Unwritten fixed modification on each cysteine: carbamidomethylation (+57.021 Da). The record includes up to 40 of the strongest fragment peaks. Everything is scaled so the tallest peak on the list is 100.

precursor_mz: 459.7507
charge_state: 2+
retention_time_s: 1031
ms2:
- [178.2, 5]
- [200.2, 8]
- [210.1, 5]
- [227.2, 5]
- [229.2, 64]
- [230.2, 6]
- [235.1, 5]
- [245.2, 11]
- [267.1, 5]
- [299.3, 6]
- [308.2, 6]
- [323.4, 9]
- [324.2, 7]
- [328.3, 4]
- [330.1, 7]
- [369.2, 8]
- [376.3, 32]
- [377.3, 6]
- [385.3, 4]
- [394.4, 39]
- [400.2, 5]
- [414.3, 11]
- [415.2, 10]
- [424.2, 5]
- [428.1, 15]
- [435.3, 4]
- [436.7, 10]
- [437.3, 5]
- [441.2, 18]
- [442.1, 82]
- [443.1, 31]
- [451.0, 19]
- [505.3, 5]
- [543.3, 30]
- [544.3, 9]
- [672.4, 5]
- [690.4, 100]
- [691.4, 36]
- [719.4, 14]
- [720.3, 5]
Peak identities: 229.2 [y2 +PL] | 376.3 [y3 +F] | 505.3 [y4 +E] | 719.4 [y6 +VD] | 424.2 [y7^2 +K] | 200.2 [b2 +AK] | 299.3 [b3 +V] | 414.3 [b4 +D] | 543.3 [b5 +E] | 690.4 [b6 +F] | 394.4 [b7^2 +P] | 672.4 [b6-H2O] | 451.0 [prec-H2O^2] | 377.3 [y3 13C] | 544.3 [b5 13C] | 691.4 [b6 13C] | 720.3 [y6 13C]
Potential peptides: {"AKVDEFPL": "very high, 99%"}
Molecular formula: C43H67N9O13
Calculated mass: 917.4858 Da
Precursor error: +1.1 ppm
Cleavages seen: 7 of 7
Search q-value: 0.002
Measured neutral mass: 917.487 Da
Specificity: one end was not made by the enzyme
Residues the ladder does not order: none

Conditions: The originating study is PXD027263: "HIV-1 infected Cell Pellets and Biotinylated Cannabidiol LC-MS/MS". Species sampled: Homo sapiens. Experimental condition: strain: U1 (HIV-1 infected promonocytic cell line); material: cell lysate, PMA-differentiated monocyte-derived macrophages; treatment: D-biotin (control bait); extract: streptavidin pull-down, low salt wash (TNE50 + 0.1% NP40). Protein digestion was performed with trypsin. Tandem mass spectra were obtained on Orbitrap Fusion by means of CID fragmentation. Fragment tolerance: 0.5 m/z.